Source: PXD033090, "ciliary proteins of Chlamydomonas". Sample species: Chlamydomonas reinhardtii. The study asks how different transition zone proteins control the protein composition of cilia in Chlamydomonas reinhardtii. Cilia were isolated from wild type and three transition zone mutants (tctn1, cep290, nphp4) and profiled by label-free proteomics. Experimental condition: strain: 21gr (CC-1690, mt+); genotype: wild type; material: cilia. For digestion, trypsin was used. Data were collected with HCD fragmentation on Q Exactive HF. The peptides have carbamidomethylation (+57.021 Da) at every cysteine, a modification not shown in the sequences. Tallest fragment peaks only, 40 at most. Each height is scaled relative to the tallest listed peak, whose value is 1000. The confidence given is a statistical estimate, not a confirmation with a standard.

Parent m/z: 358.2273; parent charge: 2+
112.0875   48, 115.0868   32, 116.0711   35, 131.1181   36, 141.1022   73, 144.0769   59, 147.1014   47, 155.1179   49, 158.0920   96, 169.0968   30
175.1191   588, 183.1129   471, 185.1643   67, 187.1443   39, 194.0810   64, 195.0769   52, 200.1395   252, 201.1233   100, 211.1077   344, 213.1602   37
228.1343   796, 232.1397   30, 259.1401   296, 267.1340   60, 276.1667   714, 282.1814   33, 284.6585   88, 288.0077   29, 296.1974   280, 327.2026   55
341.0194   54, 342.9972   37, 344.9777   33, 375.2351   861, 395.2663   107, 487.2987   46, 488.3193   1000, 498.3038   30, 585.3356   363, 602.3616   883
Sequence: AGVLVTR
Confidence: 0.90
Runners-up: none
PTMs: none
Mass error: +1.7 ppm
Backbone bonds with an ion: 4 of 6
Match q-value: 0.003
Protein: Uncharacterized protein (CHLRE_16g654800v5, A0A2K3CT47)
Location: 792-798
Neutral mass: 714.440 Da
Peptide ends: one end was not made by the enzyme
Assignments: 112.0875 is imm R-NH3; 158.0920 is y1-NH3; 175.1191 is y1; 183.1129 is internal VT-H2O; 185.1643 is internal VL-CO; 200.1395 is a3; 201.1233 is internal VT; 213.1602 is internal VL; 228.1343 is b3; 259.1401 is y2-NH3; 276.1667 is y2; 375.2351 is y3; 488.3193 is y4